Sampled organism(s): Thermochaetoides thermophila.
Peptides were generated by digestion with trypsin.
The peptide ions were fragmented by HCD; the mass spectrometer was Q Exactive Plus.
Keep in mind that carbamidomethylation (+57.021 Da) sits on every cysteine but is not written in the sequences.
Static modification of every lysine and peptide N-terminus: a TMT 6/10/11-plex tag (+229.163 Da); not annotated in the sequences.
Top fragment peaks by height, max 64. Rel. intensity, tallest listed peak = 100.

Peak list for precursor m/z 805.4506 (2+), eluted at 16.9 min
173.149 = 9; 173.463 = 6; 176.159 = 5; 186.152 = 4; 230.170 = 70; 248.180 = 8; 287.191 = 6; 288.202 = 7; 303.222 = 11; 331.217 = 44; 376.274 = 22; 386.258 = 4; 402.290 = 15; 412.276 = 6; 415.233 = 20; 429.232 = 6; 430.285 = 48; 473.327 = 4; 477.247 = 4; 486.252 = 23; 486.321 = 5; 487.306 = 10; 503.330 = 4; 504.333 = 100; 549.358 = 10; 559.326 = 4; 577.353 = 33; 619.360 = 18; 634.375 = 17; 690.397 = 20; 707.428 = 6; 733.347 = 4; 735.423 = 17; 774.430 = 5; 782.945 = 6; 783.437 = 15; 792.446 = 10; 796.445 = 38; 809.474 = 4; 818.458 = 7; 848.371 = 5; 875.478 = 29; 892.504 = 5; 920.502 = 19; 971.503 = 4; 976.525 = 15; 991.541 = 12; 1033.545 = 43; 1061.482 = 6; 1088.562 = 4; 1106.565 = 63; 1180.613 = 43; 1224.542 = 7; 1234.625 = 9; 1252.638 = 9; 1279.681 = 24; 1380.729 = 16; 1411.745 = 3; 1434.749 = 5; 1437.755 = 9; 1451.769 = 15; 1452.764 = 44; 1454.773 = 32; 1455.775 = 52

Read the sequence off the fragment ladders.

With m/z 805.4506 and charge 2+, the precursor has a neutral mass of 1608.887 Da.

y series, read from the C-terminus, beginning at water plus a proton (19.018):
y1 376.274: +357.256 = K(+229.16)
y2 504.333: +128.059 = Q
y3 619.360: +115.027 = D
y4 690.397: +71.037 = A
y5 818.458: +128.061 = Q
y6 875.478: +57.020 = G
y7 976.525: +101.047 = T
y8 1033.545: +57.020 = G
y9 1180.613: +147.068 = F
y10 1279.681: +99.068 = V
The whole peptide (MH+) lies 330.21 above the last y ion, matching T with the terminal +229.16

b series | from N-terminus | start H+ (1.007):
b1 331.217: +330.210 = T with the terminal +229.16
b2 430.285: +99.068 = V
b3 577.353: +147.068 = F
b4 634.375: +57.022 = G
b5 735.423: +101.048 = T
b6 792.446: +57.023 = G
b7 920.502: +128.056 = Q
b8 991.541: +71.039 = A
b9 1106.565: +115.024 = D
b10 1234.625: +128.060 = Q
Interval from the last b ion to the full peptide (MH+ less H2O): 357.26 = K(+229.16)

The matched peptide is TVFGTGQADQK, calculated mass 1608.888 Da.

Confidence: very high
Peak identities: 230.17 tag ion, 303.22 a1, 331.22 b1, 376.27 y1, 402.29 a2, 412.28 b2-H2O, 429.23 y6-H2O 2+, 430.29 b2, 486.32 y2-H2O, 487.31 y2-NH3, 504.33 y2, 549.36 a3, 577.35 b3, 619.36 y3, 634.38 b4, 690.40 y4, 707.43 a5, 735.42 b5, 774.43 b6-H2O, 792.45 b6, 796.45 prec-H2O 2+, 818.46 y5, 875.48 y6, 892.50 a7, 920.50 b7, 976.53 y7, 991.54 b8, 1033.55 y8, 1088.56 b9-H2O, 1106.57 b9, 1180.61 y9, 1234.63 b10, 1279.68 y10